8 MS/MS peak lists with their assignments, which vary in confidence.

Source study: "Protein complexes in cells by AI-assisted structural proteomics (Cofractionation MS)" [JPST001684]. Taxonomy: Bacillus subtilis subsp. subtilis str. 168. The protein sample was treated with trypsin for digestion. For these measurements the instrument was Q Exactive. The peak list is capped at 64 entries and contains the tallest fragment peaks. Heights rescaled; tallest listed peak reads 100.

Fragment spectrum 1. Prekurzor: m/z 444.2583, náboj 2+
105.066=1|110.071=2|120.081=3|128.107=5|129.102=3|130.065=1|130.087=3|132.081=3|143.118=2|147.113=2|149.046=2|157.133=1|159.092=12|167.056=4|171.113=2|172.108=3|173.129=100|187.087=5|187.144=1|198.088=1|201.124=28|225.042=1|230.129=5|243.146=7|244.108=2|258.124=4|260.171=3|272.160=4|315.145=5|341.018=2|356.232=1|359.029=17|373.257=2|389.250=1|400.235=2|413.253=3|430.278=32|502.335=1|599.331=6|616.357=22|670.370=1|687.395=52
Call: SIAWGIAR(+14.02)
Certainty: fairly high, 90%
Formula: C41H66N12O10
Error: -0.5 ppm
Intensity explained: 83%
Fragment annotation: 173.129 [a2+], 687.395 [y6+], 430.278 [y4+], 201.124 [b2+], 616.357 [y5+], 159.092 [W immonium], 243.146 [y2-NH3+], 599.331 [y5-NH3+], 230.129 [internal-AW-CO], 315.145 [internal-AWG], 258.124 [internal-AW], 272.160 [b3+], 413.253 [y4-NH3+], 172.108 [y1-NH3+], 260.171 [y2+], 143.118 [internal-GI-CO], 373.257 [y3+], 171.113 [internal-GI], 244.108 [internal-WG], 356.232 [y3-NH3+], 670.370 [y6-NH3+]

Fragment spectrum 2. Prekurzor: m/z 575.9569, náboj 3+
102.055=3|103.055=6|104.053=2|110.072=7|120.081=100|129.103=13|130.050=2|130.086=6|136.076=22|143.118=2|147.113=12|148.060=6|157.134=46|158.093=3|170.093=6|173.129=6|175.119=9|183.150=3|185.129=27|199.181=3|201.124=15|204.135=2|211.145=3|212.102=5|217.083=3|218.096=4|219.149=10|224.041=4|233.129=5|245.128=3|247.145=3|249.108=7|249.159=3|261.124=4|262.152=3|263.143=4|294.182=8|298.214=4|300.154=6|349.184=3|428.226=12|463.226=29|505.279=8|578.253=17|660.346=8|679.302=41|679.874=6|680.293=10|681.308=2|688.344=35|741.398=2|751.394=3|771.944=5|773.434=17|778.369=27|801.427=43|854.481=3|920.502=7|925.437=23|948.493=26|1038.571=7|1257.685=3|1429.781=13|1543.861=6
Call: DRGVPYLFVTN(+0.98)NSSR
Certainty: fairly high, 95%
Formula: C75H116N22O25
Error: +0.4 ppm
Intensity explained: 65%
Fragment annotation: 120.081 [F immonium], 801.427 [b7+], 679.302 [y6+], 688.344 [b6+], 463.226 [y4+], 778.369 [y7+], 948.493 [b8+], 925.437 [y8+], 136.076 [Y immonium], 578.253 [y5+], 773.434 [a7+], 201.124 [internal-VT], 428.226 [b4+], 219.149 [internal-FV-CO], 175.119 [y1+], 660.346 [a6+], 920.502 [a8+], 173.129 [internal-VT-CO], 233.129 [internal-PY-CO], 263.143 [b5++], 261.124 [internal-PY], 262.152 [y2+], 247.145 [internal-FV], 349.184 [y3+], 245.128 [y2-NH3+], 217.083 [internal-TN(+0.98)], 158.093 [y1-NH3+]

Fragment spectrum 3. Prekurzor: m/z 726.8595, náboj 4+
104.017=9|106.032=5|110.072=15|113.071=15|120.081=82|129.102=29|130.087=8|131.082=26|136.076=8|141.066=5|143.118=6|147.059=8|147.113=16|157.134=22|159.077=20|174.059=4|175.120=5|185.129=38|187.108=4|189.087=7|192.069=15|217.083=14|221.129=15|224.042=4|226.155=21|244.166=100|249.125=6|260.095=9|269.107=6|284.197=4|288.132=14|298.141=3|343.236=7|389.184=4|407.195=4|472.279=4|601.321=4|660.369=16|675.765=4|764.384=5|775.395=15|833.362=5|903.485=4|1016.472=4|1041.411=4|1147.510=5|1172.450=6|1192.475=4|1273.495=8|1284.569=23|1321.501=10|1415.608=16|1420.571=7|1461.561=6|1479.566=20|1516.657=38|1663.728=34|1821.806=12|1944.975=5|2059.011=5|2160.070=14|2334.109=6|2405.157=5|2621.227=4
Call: IAVSEAC[+71.0371]TNAVQHAYKEDKN[+0.9840]GEVSIR
Certainty: fairly high, 90%
Fragment annotation: 185.129 [b2+], 157.134 [a2+], 660.369 [y6+], 775.395 [y7+], 110.072 [H immonium], 2160.070 [y19+], 136.076 [Y immonium], 2334.109 [y20+], 175.120 [y1+], 2059.011 [y18+], 2405.157 [y21+], 1944.975 [y17+], 903.485 [y8+], 284.197 [b3+], 2621.227 [y23+]

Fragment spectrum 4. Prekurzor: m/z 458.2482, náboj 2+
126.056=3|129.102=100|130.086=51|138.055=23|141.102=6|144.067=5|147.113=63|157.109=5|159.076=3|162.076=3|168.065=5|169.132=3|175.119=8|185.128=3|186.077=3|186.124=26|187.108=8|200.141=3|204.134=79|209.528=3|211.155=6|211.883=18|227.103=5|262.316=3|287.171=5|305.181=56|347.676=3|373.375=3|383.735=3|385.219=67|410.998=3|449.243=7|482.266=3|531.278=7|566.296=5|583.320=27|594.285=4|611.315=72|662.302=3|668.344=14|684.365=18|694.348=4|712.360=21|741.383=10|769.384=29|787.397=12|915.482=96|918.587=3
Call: unassigned

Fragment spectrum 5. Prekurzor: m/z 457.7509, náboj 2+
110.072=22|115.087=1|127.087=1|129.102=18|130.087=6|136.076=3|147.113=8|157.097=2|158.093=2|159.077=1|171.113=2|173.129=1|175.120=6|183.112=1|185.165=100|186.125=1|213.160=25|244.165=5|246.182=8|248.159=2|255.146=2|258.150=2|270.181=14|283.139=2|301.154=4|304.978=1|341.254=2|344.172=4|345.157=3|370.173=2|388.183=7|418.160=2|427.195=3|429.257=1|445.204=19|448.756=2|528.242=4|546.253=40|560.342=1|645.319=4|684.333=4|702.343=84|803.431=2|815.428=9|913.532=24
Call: VIGVTGSN(-17.03)GK
Certainty: medium, 75%
Other candidates: another sequence or form (very low, 25%)
Fragment annotation: 185.165 [a2+], 702.343 [y8+], 546.253 [y6+], 213.160 [b2+], 445.204 [y5+], 129.102 [y1-H2O+], 270.181 [b3+], 815.428 [y9+], 147.113 [y1+], 388.183 [y4+], 130.087 [y1-NH3+], 645.319 [y7+], 301.154 [y3+], 528.242 [y6-H2O+], 684.333 [y8-H2O+], 427.195 [y5-H2O+], 283.139 [y3-H2O+], 157.097 [internal-GV], 370.173 [y4-H2O+], 171.113 [internal-IG], 159.077 [internal-TG], 186.125 [y2-H2O+]

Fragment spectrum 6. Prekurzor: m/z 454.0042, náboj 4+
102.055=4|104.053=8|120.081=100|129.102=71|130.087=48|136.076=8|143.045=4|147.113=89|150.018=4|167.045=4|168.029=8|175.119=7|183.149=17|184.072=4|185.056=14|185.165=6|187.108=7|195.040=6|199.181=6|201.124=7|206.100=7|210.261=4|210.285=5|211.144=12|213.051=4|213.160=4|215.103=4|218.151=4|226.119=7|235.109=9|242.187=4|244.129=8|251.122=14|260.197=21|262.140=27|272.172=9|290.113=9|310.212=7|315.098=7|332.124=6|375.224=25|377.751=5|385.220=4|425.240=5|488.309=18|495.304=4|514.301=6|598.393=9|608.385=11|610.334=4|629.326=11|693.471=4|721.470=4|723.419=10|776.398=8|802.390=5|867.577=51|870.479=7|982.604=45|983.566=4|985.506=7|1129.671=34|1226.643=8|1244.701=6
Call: KDEE(+14.02)TGKPLVDVILDK
Certainty: very low, 15%
Other candidates: KDE(+14.02)ETGKPLVDVILDK (very low, 15%); another sequence or form (medium, 70%)
Fragment annotation for the first candidate: 147.113 [y1+], 129.102 [y1-H2O+], 130.087 [y1-NH3+], 262.140 [y2+], 375.224 [y3+], 488.309 [y4+], 244.129 [b2+], 226.119 [b2-H2O+], 310.212 [internal-PLV], 425.240 [internal-PLVD], 802.390 [b7+], 102.055 [E immonium]

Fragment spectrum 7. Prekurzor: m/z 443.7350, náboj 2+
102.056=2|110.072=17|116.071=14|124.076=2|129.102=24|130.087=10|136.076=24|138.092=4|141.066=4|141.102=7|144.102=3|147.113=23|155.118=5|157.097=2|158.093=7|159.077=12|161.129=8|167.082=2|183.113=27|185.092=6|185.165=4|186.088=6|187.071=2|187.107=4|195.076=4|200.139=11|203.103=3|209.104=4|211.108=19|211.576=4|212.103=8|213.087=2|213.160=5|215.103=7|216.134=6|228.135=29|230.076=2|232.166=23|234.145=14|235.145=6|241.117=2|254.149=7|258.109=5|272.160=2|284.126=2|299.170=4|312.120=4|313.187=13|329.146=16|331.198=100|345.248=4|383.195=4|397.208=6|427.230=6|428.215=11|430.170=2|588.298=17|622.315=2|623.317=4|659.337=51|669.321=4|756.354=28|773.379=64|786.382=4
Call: INAE(+14.02)NPSK
Certainty: fairly high, 90%
Formula: C37H63N11O14
Error: -0.2 ppm
Intensity explained: 68%
Fragment annotation: 331.198 [y3+], 773.379 [y7+], 659.337 [y6+], 228.135 [b2+], 756.354 [y7-NH3+], 129.102 [y1-H2O+], 147.113 [y1+], 211.108 [b2-NH3+], 588.298 [y5+], 329.146 [internal-NAE(+14.02)], 234.145 [y2+], 313.187 [y3-H2O+], 200.139 [a2+], 428.215 [y4-NH3+], 130.087 [y1-NH3+], 212.103 [internal-NP], 215.103 [internal-AE(+14.02)], 158.093 [internal-NA-CO], 427.230 [y4-H2O+], 186.088 [internal-NA], 216.134 [y2-H2O+], 185.092 [internal-PS], 258.109 [internal-E(+14.02)N], 299.170 [b3+], 187.107 [internal-AE(+14.02)-CO], 167.082 [internal-PS-H2O], 157.097 [internal-PS-CO]

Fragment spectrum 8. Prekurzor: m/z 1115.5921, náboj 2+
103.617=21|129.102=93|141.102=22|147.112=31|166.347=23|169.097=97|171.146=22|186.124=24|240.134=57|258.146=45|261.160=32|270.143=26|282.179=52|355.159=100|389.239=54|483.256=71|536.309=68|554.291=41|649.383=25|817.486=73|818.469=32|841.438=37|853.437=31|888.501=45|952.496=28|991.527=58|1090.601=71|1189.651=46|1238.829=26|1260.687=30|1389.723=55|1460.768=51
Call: SSIPAADKAEAVVCAPALFLEK
Certainty: fairly high, 90%
Fragment annotation: 355.159 [internal-PAAD], 169.097 [internal-PA], 129.102 [y1-H2O+], 817.486 [y7+], 1090.601 [y10+], 483.256 [internal-PAADK], 536.309 [y4+], 991.527 [y9+], 240.134 [internal-PAA], 1389.723 [y13+], 389.239 [y3+], 282.179 [internal-IPA], 1460.768 [y14+], 1189.651 [y11+], 258.146 [y2-H2O+], 554.291 [internal-PAADKA], 841.438 [b9+], 261.160 [internal-LF], 147.112 [y1+], 1260.687 [y12+], 270.143 [b3-H2O+], 649.383 [y5+], 141.102 [internal-PA-CO]